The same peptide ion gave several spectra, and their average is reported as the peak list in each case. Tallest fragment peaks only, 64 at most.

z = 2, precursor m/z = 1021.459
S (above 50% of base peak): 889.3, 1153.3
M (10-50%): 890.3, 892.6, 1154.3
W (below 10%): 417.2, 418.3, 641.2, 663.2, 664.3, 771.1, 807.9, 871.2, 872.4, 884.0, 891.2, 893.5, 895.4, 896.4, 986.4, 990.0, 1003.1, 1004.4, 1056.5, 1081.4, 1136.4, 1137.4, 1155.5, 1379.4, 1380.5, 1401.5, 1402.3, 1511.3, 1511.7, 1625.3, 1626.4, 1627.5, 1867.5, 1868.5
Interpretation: C(+39.99)DLLRPWNDPEMDIER (prob. 90%)
Matched intensity: 85%; Source protein: Acetyltransferase YpeA (ypeA, P76539); Position in protein: 21-36
Peak identities: 417.2 y3, 663.2 y5, 889.3 y7, 1004.4 y8, 1401.5 y11, 892.6 y14^2, 641.2 b5, 1153.3 b9, 1379.4 b11, 1867.5 b15, 986.4 y8-18, 1136.4 b9-17, 418.3 y3 13C, 664.3 y5 13C, 890.3 y7 13C, 1137.4 b9-17 13C, 1154.3 b9 13C, 1380.5 b11 13C, 1402.3 y11 13C, 1868.5 b15 13C

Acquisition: Species of origin: Escherichia coli. MS2 fragmentation method: CID. Fragment m/z values are accurate only to about 0.5.